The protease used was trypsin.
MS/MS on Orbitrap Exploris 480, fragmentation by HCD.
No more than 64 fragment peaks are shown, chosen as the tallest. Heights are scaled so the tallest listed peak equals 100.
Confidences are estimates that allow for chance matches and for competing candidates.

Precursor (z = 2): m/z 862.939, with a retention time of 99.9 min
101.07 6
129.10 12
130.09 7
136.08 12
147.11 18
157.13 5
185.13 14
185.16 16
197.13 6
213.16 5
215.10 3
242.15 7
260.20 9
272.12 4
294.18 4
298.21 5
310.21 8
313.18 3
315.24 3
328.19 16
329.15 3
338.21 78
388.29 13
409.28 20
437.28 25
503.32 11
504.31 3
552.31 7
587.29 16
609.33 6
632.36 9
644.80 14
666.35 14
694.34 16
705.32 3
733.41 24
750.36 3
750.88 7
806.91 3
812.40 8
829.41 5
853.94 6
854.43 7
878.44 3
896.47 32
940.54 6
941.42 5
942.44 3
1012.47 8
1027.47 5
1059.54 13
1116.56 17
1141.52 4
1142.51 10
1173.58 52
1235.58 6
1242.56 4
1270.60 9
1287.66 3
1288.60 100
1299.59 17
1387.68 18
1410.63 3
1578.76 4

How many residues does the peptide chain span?
15 amino acid residues.

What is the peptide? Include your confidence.
(-17.03)-QILVDGGYYTEDKLK
Confidence: 0.99

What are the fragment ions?
imm. Q = 101.07, y1-H2O = 129.10, y1-NH3 = 130.09, imm. Y = 136.08, y1 = 147.11, int. LV-CO = 185.16, a2 = 197.13, int. LV = 213.16, int. VD = 215.10, y2 = 260.20, int. VDG = 272.12, a3 = 310.21, int. LVD = 328.19, int. VDGG = 329.15, b3 = 338.21, y3 = 388.29, a4 = 409.28, b4 = 437.28, y4 = 503.32, b5 = 552.31, y10 2+ = 587.29, b6 = 609.33, y5 = 632.36, y11 2+ = 644.80, b7 = 666.35, y12 2+ = 694.34, y6 = 733.41, y13 2+ = 750.88, b8 = 829.41, precursor-H2O 2+ = 853.94, precursor-NH3 2+ = 854.43, y7 = 896.47, y8 = 1059.54, y9 = 1116.56, y10 = 1173.58, y11-H2O = 1270.60, y11 = 1288.60, y12 = 1387.68, b14 = 1578.76
Further peaks fit a co-eluting peptide: IALQGTEAEGM(+15.99)SNLFK, 2+, precursor 862.93. Ions: b2 = 185.13, y2 = 294.18, b3 = 298.21, y7 = 812.40, y9 = 1012.47, y10 = 1141.52, y11 = 1242.56, y12 = 1299.59